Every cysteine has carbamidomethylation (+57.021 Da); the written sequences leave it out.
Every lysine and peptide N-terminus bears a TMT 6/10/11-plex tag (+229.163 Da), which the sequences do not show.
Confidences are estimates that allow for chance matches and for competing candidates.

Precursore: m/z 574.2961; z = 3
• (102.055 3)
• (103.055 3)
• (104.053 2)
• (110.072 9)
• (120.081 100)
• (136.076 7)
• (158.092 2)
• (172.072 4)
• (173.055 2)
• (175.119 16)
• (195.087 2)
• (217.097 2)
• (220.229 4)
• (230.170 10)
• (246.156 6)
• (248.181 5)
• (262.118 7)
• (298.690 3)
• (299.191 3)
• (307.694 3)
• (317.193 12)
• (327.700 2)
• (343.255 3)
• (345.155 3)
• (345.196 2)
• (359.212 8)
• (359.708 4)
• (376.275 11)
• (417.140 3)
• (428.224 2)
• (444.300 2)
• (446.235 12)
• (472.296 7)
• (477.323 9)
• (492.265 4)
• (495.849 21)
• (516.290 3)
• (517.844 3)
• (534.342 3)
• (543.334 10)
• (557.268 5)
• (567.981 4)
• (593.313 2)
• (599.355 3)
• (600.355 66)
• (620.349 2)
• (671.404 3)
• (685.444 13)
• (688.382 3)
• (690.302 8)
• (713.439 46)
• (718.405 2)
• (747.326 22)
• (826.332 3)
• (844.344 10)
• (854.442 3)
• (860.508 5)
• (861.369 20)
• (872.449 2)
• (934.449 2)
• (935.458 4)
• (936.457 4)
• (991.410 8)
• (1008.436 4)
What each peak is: 175.12 y(1); 246.16 y(2); 317.19 y(3); 446.24 y(4); 690.30 y(6); 747.33 y(7); 861.37 y(8); 1008.44 y(9); 359.21 b(1); 472.30 b(2); 543.33 b(3); 600.36 b(4); 713.44 b(5); 860.51 b(6); 158.09 y(1)-NH3; 428.22 y(4)-H2O; 557.27 y(5)-H2O; 844.34 y(8)-NH3; 991.41 y(9)-NH3; 444.30 a(2); 685.44 a(5); 172.07 internal-NG; 173.06 internal-GD; 262.12 internal-FN; 102.06 imm E; 120.08 imm F; 230.17 tag ion
Likeliest peptide: EIAGLFNGDEEAAR
Confidence: almost certain, 99%
PTMs: only the fixed ones; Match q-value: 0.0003; Order taken from the database: D9-E10

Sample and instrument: This one is from Oceanidesulfovibrio marinus. Sample details: run type: fraction series; strain: CS1; material: cells. The proteins had been digested by trypsin. Fragmentation was carried out by HCD, with Q Exactive Plus as the instrument.